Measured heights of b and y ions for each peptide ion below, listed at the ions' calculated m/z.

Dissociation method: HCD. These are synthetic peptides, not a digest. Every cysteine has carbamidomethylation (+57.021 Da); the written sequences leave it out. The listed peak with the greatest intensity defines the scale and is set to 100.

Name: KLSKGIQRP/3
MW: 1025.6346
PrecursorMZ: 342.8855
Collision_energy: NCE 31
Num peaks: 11
116.071 11 y1
272.172 9 y2
329.218 7 b3
349.719 20 y6^2
393.235 24 y7^2
400.230 38 y3
449.777 18 y8^2
513.314 11 y4
570.336 100 y5
698.431 18 y6
785.463 25 y7

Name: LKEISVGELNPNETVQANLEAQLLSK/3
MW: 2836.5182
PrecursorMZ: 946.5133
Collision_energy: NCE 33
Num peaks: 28
147.113 22 y1
234.145 82 y2
242.186 33 b2
347.229 55 y3
371.229 50 b3
460.313 56 y4
484.313 29 b4
571.345 28 b5
588.372 35 y5
659.409 84 y6
670.413 39 b6
712.375 14 b13^2
727.435 11 b7
762.899 9 b14^2
788.451 83 y7
856.477 39 b8
877.968 9 y16^2
901.535 38 y8
969.562 39 b9
1015.578 77 y9
1083.604 90 b10
1086.615 100 y10
1180.657 11 b11
1214.674 86 y11
1294.700 14 b12
1313.742 29 y12
1414.790 23 y13
1423.743 8 b13

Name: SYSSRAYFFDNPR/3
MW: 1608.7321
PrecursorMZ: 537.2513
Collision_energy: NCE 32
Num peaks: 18
175.119 6 y1
251.103 8 b2
272.172 6 y2
324.659 1 y5^2
326.656 1 b6^2
386.215 16 y3
501.242 17 y4
593.294 1 y9^2
636.810 8 y10^2
648.310 16 y5
652.305 4 b6
680.326 100 y11^2
761.857 7 y12^2
795.378 6 y6
815.368 6 b7
958.442 1 y7
962.437 4 b8
1029.479 2 y8

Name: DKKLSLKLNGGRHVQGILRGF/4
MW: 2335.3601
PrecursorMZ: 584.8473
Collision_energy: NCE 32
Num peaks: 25
166.086 57 y1
223.108 7 y2
244.129 18 b2
372.224 4 b3
407.263 10 b7^2
463.805 8 b8^2
470.929 2 y13^3
485.308 5 b4
492.293 3 y4
508.623 13 y14^3
551.322 10 y15^3
558.997 4 b15^3
572.340 4 b5
589.016 6 y16^3
618.027 37 y17^3
648.868 34 y12^2
655.722 62 y18^3
662.398 8 y6
685.424 6 b6
698.420 100 y19^3
705.889 77 y13^2
762.431 55 y14^2
790.457 7 y7
826.479 10 y15^2
926.537 10 y17^2